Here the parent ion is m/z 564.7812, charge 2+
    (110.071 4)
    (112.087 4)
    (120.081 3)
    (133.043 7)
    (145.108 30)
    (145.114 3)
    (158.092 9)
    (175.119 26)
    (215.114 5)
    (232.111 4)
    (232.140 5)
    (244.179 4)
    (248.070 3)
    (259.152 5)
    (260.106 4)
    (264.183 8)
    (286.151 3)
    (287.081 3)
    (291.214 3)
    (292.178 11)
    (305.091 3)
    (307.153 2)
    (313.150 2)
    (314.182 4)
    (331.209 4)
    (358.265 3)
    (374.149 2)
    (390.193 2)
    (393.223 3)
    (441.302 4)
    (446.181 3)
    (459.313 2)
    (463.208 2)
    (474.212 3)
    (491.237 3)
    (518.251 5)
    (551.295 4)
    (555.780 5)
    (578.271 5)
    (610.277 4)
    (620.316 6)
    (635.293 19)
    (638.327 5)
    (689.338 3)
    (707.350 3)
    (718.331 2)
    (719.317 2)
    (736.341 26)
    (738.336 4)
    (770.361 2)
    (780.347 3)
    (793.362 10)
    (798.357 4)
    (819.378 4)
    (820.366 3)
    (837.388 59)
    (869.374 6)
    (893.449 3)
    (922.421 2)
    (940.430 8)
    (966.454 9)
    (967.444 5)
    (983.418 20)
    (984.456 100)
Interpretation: [+144.1021]-FTTGSC[+57.0215]VGR
Confidence: confident
PTMs: an iTRAQ 4-plex tag on the N-terminus and carbamidomethylation on C6 | Molecular formula: C44[13C]3H77N14[15N]O15S | Intensity explained: 56% | Bond coverage: 8 of 8 | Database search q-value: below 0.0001 | Precursor neutral mass: 1127.548 Da | Residues the ladder does not order: none
Explained peaks:
mz,ion
112.087,immonium R-NH3
120.081,immonium F
133.043,immonium C(cam)
145.108,cleaved tag
158.092,y1-NH3
175.119,y1
215.114,y2-NH3
232.111,int(C[+57.0215]V-CO)
232.140,y2
248.070,int(SC[+57.0215])
260.106,int(C[+57.0215]V)
264.183,a1
287.081,int(GSC[+57.0215]-H2O)
292.178,b1
305.091,int(GSC[+57.0215])
314.182,y3-NH3
331.209,y3
393.223,b2
474.212,y4-NH3
491.237,y4
551.295,b4
555.780,precursor-H2O++
578.271,y5
620.316,b5-H2O
635.293,y6
638.327,b5
718.331,y7-H2O
719.317,y7-NH3
736.341,y7
770.361,a6
780.347,b6-H2O
798.357,b6
819.378,y8-H2O
820.366,y8-NH3
837.388,y8

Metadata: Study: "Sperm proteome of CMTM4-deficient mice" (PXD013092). The biological material was derived from Mus musculus. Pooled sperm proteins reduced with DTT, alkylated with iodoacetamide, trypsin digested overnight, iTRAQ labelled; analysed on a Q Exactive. Conditions of this sample: material: sperm; itraq mix: Cmtm4 knockout and wild type. The peptides result from digestion with trypsin. MS/MS acquired on Q Exactive.